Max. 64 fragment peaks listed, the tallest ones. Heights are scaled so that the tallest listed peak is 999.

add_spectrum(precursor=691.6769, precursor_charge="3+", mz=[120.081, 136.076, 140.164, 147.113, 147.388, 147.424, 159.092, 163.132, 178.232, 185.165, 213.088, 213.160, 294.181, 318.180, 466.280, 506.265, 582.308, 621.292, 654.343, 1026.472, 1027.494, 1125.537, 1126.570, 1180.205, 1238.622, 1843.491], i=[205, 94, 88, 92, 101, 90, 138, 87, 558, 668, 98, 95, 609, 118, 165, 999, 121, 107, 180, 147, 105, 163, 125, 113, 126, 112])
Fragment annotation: {"147.11": "y(1) +K", "294.18": "y(2) +F", "506.27": "y(4) +PD", "621.29": "y(5) +N(deam)", "1026.47": "y(8) +YEL", "1125.54": "y(9) +V", "1238.62": "y(10) +L", "213.16": "b(2) +VL", "185.17": "a(2)", "213.09": "int. PD", "120.08": "immonium F", "136.08": "immonium Y"}
Assignment: VLDSPDAHLVYELN(deam)PDFK
Conf.: 0.90
PTMs: deamidation on N14
Chemical formula: C95H141N21O31
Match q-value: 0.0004
Taxon: Trichoplusia ni

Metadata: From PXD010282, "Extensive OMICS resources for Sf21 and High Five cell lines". The study's record names Spodoptera frugiperda and Trichoplusia ni. Sample details: strain: High Five; material: cells; extract: tryptic peptides, high pH reversed-phase prefractionated; method: MaxQuant Andromeda peak list, HCD FTMS. Protease for the digest: trypsin. Fragment m/z values are singly charged equivalents where a charge could be assigned, and as recorded otherwise.